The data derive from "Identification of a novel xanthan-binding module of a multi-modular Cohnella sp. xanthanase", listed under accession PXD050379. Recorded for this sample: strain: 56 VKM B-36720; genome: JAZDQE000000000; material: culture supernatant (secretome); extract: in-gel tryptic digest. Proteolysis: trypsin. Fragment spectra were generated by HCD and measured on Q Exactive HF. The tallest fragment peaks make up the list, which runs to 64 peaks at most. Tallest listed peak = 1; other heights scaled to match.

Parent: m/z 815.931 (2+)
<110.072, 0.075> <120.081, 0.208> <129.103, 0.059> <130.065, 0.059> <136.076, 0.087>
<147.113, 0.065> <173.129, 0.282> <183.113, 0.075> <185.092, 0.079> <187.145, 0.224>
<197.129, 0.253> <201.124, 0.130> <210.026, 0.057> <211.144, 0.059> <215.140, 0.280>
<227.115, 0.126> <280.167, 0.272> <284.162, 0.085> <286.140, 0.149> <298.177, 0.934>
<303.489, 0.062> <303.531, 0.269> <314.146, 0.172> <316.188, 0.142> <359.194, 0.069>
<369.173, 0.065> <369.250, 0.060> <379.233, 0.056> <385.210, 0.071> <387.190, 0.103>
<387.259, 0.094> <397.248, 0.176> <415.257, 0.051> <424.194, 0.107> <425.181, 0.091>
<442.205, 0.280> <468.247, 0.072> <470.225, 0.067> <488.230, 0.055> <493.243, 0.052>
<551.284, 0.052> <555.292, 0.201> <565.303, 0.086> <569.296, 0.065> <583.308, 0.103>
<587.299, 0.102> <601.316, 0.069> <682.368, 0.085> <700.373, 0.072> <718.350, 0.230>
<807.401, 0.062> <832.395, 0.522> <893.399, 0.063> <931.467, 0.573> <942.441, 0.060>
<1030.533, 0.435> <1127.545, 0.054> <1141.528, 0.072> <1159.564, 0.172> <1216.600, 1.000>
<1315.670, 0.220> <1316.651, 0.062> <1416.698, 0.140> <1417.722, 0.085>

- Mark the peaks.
  110.072: Imm-H; 136.076: Imm-Y; 173.129: internal TV-CO; 183.113: internal TV-H2O; 187.145: a(2); 197.129: b(2)-H2O; 201.124: internal TV; 215.140: b(2); 227.115: y(2); 286.140: internal VGE; 298.177: b(3)-H2O; 314.146: y(3); 316.188: b(3); 359.194: internal TTVG; 385.210: internal VGEV; 387.190: internal TVGE; 387.259: a(4); 397.248: b(4)-H2O; 415.257: b(4); 424.194: y(4)-H2O; 425.181: y(4)-NH3; 442.205: y(4); 555.292: y(5); 583.308: b(6)-H2O; 601.316: b(6); 718.350: y(6); 832.395: y(7); 931.467: y(8); 1030.533: y(9); 1159.564: y(10); 1216.600: y(11); 1315.670: y(12); 1416.698: y(13)

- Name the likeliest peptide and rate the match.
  {"ITTVGEVVNYIQSHA": "99%"}

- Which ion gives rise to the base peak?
  Ion y(11) is the peak at m/z 1216.600: the last 11 residues (GEVVNYIQSHA), charge 1+.

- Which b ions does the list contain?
  b2, b3, b4 and b6.